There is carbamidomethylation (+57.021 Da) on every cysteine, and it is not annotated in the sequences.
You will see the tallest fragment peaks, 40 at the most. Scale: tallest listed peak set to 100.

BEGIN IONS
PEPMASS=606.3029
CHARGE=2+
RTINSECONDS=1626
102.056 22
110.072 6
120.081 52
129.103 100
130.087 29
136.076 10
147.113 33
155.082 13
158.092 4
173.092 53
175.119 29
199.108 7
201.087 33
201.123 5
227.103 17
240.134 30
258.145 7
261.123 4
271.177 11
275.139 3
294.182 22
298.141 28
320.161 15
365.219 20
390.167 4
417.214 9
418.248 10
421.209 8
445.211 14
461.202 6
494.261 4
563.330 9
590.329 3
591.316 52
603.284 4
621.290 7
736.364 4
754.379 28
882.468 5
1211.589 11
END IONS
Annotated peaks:
y1 +K: 147.113
y2 +F: 294.182
y3 +A: 365.219
y4 +E: 494.261
y5 +P: 591.316
y6 +Y: 754.379
y7 +K: 882.468
b2 +AE: 201.087
b5 +EKY: 621.290
y1-18: 129.103
y1-17: 130.087
y6-18: 736.364
b5-18: 603.284
a2: 173.092
prec: 1211.589
internal-PE-28: 199.108
internal-PE: 227.103
internal-EK-18: 240.134
internal-EK: 258.145
internal-YP: 261.123
internal-PEA: 298.141
internal-YPE: 390.167
internal-EKY: 421.209
internal-PEAF: 445.211
internal-YPEA: 461.202
E immonium: 102.056
F immonium: 120.081
Y immonium: 136.076
Peptide call: AEEKYPEAFK
Confidence in the match: very strong, 99%
Chemical formula: C56H82N12O18; Calculated monoisotopic mass: 1210.5870 Da; Mass error: +3.5 ppm; Order not fixed by the main ion series: A1-E2

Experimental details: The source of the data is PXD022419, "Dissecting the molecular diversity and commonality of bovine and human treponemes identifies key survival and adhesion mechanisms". The enzyme used for digestion was trypsin. For these measurements the instrument was Q Exactive.